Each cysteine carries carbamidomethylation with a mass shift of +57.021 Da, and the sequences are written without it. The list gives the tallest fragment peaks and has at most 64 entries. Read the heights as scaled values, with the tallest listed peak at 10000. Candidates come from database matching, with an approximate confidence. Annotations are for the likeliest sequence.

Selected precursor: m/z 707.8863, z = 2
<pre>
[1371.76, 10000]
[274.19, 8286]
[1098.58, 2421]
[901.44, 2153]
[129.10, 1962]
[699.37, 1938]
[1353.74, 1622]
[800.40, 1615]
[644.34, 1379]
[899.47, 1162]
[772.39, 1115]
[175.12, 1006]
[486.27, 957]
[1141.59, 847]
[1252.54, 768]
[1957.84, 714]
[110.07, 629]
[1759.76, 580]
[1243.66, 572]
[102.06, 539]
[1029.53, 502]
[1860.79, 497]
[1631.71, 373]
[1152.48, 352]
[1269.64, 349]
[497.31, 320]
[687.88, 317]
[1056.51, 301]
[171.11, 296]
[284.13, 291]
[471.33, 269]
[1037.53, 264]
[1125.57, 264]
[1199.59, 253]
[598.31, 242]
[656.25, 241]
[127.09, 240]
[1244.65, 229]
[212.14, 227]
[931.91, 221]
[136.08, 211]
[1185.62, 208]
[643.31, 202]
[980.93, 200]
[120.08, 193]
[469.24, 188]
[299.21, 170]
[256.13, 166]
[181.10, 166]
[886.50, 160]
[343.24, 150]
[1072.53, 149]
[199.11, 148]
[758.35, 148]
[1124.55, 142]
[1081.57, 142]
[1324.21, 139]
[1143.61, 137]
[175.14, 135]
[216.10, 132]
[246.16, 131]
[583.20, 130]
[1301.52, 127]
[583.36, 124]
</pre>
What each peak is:
  274.19 y2
  901.44 y8
  699.37 p-17^2
  644.34 y6
  772.39 y7
  175.12 y1
  486.27 y4
  1141.59 b10
  102.06 imm(E)
  1269.64 y11-17
  497.31 b4-17
  212.14 b2-18
  1185.62 y10
  469.24 y4-17
  256.13 internal GTP
  343.24 b3
  1072.53 y9
  1124.55 b10-17
Top hit: KTLK(carb)EQGTPDVR
Conf.: 90%
Modified residues: carbamylation on K4; Precursor error: +0.3 ppm; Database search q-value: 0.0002

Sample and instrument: Species sampled: Enterobacter cloacae. Sample conditions: strain: ATCC 23355; material: cell lysate; extract: streptavidin enrichment of click-labelled proteins. Digestion protease: trypsin. For these measurements the instrument was Q Exactive Plus. Peaks come from MaxQuant's processed lists, in which most multiply charged fragments are given as 1+.